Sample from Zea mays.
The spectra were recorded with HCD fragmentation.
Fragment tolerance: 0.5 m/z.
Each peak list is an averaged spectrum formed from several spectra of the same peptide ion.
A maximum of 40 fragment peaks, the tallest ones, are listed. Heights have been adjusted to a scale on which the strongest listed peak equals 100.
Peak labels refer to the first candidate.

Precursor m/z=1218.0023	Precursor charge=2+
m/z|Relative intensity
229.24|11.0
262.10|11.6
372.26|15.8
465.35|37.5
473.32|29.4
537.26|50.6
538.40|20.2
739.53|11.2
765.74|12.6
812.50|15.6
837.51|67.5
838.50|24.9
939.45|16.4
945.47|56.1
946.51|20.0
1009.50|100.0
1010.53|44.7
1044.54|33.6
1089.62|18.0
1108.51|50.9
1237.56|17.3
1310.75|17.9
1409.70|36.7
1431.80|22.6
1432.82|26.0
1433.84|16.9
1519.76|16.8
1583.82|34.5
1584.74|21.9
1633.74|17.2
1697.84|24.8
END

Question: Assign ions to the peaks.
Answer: y2 +DK (262.10), y4 +M(ox)Q (537.26), y8 (837.51), y10 +GD (1009.50), y11 +V (1108.51), y12 +E (1237.56), y14 +GD (1409.70), y16 +SS (1583.82), y17 +N (1697.84), b4 (465.35), b8 (939.45), y3-H2O (372.26), b12-NH3 (1310.75), y4 isotope (538.40), y8 isotope (838.50), y10 isotope (1010.53), y16 isotope (1584.74)

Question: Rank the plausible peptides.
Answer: SDYVC(cam)LNSSGDEVGDGSGVM(ox)QDK, secure